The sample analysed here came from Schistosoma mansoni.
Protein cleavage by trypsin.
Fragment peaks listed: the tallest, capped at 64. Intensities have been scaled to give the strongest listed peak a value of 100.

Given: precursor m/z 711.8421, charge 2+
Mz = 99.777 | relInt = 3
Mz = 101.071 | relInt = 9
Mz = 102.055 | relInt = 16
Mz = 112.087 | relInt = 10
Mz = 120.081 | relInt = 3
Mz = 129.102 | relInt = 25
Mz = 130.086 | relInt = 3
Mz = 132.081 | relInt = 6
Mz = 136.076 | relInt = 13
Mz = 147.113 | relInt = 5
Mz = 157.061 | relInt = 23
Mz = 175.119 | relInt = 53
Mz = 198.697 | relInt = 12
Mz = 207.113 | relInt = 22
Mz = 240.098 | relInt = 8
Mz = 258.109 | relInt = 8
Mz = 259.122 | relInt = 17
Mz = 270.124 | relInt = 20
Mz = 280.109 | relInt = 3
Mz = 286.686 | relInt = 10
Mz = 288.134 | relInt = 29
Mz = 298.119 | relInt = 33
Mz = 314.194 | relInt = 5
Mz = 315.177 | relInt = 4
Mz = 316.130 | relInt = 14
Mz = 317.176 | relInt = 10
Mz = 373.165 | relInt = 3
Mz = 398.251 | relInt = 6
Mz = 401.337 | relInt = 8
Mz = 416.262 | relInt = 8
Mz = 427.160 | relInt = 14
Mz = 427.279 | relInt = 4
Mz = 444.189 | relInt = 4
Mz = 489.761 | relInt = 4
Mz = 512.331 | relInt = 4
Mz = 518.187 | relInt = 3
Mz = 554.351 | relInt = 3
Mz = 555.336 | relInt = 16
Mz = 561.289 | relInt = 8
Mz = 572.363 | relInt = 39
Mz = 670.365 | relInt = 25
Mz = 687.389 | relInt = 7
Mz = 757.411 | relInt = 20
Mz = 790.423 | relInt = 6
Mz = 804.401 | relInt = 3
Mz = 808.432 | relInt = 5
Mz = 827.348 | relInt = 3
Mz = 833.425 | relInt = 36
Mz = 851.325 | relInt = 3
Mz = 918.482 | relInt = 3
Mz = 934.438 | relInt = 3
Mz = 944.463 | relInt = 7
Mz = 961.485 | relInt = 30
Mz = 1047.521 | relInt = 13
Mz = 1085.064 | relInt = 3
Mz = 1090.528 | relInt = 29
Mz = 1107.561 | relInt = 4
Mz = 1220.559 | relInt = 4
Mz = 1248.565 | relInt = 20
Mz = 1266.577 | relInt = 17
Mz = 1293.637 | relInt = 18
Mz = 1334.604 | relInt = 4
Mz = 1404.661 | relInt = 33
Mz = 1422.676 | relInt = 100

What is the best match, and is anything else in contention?
1. EWEQYDQLRR - 99%

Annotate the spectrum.
101.071  immonium Q
102.055  a1
112.087  immonium R-NH3
136.076  immonium Y
175.119  y1
240.098  internal EQ-H2O
258.109  internal EQ
288.134  a2
298.119  b2-H2O
314.194  y2-NH3
316.130  b2
398.251  internal QLR
427.160  b3-H2O
427.279  y3-NH3
444.189  internal WEQ
489.761  y7²⁺
554.351  y4-H2O
555.336  y4-NH3
572.363  y4
670.365  y5-NH3
687.389  y5
833.425  y6-NH3
851.325  b6
961.485  y7-NH3
1090.528  y8-NH3
1107.561  y8
1248.565  b9
1293.637  y9
1422.676  p

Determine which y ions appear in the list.
y1, y4, y5, y7, y8 and y9.

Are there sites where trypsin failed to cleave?
Missed after R9; count 1.